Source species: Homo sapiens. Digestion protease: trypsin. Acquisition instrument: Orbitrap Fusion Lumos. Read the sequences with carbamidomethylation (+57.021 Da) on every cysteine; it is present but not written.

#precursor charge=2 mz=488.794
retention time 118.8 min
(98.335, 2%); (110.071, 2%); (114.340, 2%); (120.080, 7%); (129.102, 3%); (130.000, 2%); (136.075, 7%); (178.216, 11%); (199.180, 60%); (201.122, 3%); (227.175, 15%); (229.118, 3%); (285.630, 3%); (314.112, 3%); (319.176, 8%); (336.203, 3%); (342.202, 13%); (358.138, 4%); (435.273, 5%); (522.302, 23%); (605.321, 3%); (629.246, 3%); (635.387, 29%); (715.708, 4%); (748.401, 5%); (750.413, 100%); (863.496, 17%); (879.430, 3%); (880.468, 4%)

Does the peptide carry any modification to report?
None to report.

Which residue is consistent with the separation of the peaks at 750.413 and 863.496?
Gap: 113.083 | Match: leucine or isoleucine (L/I) | Residue mass: 113.084

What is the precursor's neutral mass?
975.573 Da, the result of (m/z minus 1.00728) times 2.

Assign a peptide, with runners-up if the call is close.
LLVESLFR
How sure: confident

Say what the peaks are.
{"435.273": "y(3)", "522.302": "y(4)", "750.413": "y(6)", "863.496": "y(7)", "227.175": "b(2)", "199.180": "a(2)", "201.122": "int. SL", "229.118": "int. VE", "342.202": "int. LVE", "120.080": "imm. F"}

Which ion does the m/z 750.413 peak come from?
The peak at m/z 750.413 is the ion y(6), which here means the last 6 residues (VESLFR), charge 1+.

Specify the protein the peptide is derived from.
Follistatin-related protein 4 (FSTL4, Q6MZW2), residues 177 to 184.